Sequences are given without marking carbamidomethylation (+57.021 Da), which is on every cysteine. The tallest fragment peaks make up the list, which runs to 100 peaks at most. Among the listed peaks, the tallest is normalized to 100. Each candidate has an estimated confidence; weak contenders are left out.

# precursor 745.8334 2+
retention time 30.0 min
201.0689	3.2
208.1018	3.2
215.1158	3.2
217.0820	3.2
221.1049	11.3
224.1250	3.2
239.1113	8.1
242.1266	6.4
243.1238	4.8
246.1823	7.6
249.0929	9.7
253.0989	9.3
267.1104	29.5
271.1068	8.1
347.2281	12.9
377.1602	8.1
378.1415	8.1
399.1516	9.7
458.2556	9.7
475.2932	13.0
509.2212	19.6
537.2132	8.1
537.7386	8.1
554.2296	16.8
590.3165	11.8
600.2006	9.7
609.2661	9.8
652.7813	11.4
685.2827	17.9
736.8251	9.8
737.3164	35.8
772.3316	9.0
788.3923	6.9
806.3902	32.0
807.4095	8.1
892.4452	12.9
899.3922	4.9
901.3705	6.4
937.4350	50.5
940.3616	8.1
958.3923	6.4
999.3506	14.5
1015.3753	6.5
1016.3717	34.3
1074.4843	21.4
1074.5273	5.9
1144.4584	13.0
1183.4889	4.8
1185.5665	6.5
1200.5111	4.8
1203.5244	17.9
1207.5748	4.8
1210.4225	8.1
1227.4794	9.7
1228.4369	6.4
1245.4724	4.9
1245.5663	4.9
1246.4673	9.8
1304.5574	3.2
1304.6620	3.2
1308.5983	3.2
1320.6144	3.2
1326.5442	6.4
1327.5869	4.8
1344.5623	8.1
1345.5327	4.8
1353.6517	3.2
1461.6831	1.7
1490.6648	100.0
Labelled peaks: 246.1823 (y2); 347.2281 (y3); 475.2932 (y4); 590.3165 (y5); 806.3902 (y7); 937.4350 (y8); 1074.4843 (y9); 537.7386 (y9²⁺); 1203.5244 (y10); 1304.5574 (y11); 652.7813 (y11²⁺); 554.2296 (b4); 685.2827 (b5); 1016.3717 (b8); 1144.4584 (b9); 1245.4724 (b10); 1344.5623 (b11); 458.2556 (y4-NH3); 788.3923 (y7-H2O); 1227.4794 (b10-H2O); 1228.4369 (b10-NH3); 1326.5442 (b11-H2O); 736.8251 (p-H2O²⁺); 737.3164 (p-NH3²⁺); 217.0820 (internal SE); 239.1113 (internal EH-CO); 267.1104 (internal EH)
Peptide: WTEHMSEDQTVK
ID confidence: 0.99
Molecular formula: C63H95N17O23S; Bonds covered: 10 of 11; Neutral mass: 1489.652 Da; Stretches of unproven order: S6-E7

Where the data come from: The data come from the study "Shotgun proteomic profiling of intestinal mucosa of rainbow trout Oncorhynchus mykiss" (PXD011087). The sample was sourced from Oncorhynchus mykiss. Sample details: material: posterior intestinal mucosa; treatment: Yersinia ruckeri biotype 2 (A7959-11) bath exposure; time: 3 days post exposure; extract: FASP tryptic digest. Proteins were proteolysed with trypsin. Data were collected on TripleTOF 5600.